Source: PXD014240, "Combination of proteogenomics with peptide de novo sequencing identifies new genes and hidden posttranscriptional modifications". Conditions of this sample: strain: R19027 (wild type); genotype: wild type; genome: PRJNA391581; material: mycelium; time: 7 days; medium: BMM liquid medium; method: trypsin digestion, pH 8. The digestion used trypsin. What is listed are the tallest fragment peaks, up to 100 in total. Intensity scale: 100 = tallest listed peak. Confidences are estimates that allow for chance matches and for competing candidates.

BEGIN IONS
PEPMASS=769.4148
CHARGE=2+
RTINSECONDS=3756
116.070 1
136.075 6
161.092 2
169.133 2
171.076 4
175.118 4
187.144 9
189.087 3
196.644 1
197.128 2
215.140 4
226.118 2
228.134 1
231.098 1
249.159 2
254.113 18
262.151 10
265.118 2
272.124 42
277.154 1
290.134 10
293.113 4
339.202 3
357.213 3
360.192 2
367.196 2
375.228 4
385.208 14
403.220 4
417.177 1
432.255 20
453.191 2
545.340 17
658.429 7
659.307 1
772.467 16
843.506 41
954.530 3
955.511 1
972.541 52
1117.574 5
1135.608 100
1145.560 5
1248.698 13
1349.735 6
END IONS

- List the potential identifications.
    STTIYEANILGISR - 99%

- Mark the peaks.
  y10 1135.608, y9 972.541, b3-H2O 272.124, y8 843.506, y4 432.255, y5 545.340, y7 772.467, b4-H2O 385.208, y11 1248.698, y2 262.151, b3 290.134, int. TI-CO 187.144, y6 658.429, Imm-Y 136.075, y12 1349.735, int. YE 293.113, b2-H2O 171.076, b4 403.220, int. TI 215.140, y3 375.228, y1 175.118, b2 189.087, y9-H2O 954.530, int. IY-CO 249.159, int. TI-H2O 197.128, a2 161.092, int. YE-CO 265.118, y9-NH3 955.511, int. IY 277.154, int. NI 228.134

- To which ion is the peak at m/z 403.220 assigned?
  Ion b4 is the peak at m/z 403.220: the first 4 residues (STTI), charge 1+.